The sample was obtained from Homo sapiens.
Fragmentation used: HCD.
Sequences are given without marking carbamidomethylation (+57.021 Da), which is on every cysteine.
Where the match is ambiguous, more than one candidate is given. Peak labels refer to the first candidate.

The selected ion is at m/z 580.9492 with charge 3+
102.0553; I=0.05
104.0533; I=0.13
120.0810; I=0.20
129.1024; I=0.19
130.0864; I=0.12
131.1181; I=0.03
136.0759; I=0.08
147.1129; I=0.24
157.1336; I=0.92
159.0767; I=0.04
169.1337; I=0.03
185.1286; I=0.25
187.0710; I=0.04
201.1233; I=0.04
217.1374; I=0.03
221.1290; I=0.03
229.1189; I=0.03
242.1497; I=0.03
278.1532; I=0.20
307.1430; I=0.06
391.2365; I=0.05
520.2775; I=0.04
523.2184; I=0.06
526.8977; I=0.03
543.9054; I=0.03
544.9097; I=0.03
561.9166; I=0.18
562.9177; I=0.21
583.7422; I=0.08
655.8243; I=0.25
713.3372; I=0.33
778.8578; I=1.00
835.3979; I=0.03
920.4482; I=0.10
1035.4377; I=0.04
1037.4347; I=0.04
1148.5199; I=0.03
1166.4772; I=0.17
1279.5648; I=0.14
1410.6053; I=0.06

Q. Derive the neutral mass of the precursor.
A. The neutral mass is 1739.826 Da, from (m/z − 1.00728) × 3.

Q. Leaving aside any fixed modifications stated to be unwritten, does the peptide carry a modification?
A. No reportable modification.

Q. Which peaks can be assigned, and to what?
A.
147.1129	y1 +K
278.1532	y2 +M
391.2365	y3 +I
520.2775	y4 +E
655.8243	y10^2
713.3372	y11^2 +D
778.8578	y12^2 +M
835.3979	y13^2 +I
185.1286	b2 +AI
129.1024	y1-18
130.0864	y1-17
157.1336	a2
201.1233	internal-DI-28
229.1189	internal-DI
523.2184	internal-IMDY
102.0553	imm(E)
104.0533	imm(M)
136.0759	imm(Y)

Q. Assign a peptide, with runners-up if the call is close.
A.
1) AIMDYNRDIEEIMK | 99%

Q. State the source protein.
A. Laminin subunit gamma-1 (LAMC1, P11047), residues 1571 to 1584.